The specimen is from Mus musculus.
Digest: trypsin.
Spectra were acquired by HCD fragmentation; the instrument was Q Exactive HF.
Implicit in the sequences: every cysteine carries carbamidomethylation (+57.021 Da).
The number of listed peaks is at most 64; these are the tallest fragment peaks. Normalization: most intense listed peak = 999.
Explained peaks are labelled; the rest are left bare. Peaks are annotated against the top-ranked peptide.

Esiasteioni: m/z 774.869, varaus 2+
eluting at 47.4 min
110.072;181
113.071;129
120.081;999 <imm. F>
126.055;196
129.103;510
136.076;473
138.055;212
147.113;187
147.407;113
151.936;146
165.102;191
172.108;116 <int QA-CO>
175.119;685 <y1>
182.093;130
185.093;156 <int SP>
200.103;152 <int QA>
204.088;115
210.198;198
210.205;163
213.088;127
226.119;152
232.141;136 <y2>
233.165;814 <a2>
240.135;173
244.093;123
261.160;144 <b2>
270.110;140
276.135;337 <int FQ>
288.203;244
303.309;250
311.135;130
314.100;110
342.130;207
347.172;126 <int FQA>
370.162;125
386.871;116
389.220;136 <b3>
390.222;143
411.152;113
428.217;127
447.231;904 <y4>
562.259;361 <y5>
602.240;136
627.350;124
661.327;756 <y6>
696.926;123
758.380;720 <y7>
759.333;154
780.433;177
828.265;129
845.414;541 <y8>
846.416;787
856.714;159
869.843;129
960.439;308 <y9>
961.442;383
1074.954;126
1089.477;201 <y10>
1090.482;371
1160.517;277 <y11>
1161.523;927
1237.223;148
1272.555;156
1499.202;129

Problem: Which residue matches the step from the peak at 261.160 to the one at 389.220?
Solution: It works out to 128.060, which fits glutamine (Q) (residue mass 128.059).

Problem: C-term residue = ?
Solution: R (arginine).

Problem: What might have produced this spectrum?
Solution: LFQAEDSPVDSQGR [confident, 99%]